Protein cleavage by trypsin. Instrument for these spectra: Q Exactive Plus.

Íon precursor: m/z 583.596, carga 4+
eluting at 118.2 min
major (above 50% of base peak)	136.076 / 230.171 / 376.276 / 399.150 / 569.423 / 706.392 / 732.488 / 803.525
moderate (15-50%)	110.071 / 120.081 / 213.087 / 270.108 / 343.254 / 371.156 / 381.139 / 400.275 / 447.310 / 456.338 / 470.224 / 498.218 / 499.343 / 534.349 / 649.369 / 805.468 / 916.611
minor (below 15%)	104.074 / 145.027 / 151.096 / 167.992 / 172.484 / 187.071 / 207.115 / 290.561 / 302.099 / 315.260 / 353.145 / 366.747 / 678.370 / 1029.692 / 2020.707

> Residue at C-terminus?
Lysine, symbol K.

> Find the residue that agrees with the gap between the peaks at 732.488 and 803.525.
gap=71.037; residue=alanine (A); residue mass=71.037

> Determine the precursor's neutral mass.
The neutral mass is 2330.355 Da, from (m/z − 1.00728) × 4.

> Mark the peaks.
376.276 [y1] | 447.310 [y2] | 534.349 [y3] | 649.369 [y4] | 706.392 [y5] | 805.468 [y6] | 343.254 [b1] | 456.338 [b2] | 569.423 [b3] | 732.488 [b4] | 803.525 [b5] | 916.611 [b6] | 1029.692 [b7] | 315.260 [a1] | 187.071 [internal GE] | 213.087 [internal PD] | 270.108 [internal PDG] | 302.099 [internal DGE] | 399.150 [internal PDGE] | 498.218 [internal PDGEV] | 136.076 [immonium Y] | 230.171 [tag ion]

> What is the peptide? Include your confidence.
1. (tmt)-LLIYAILPDGEVVGDSAK(tmt) (confidence 99%)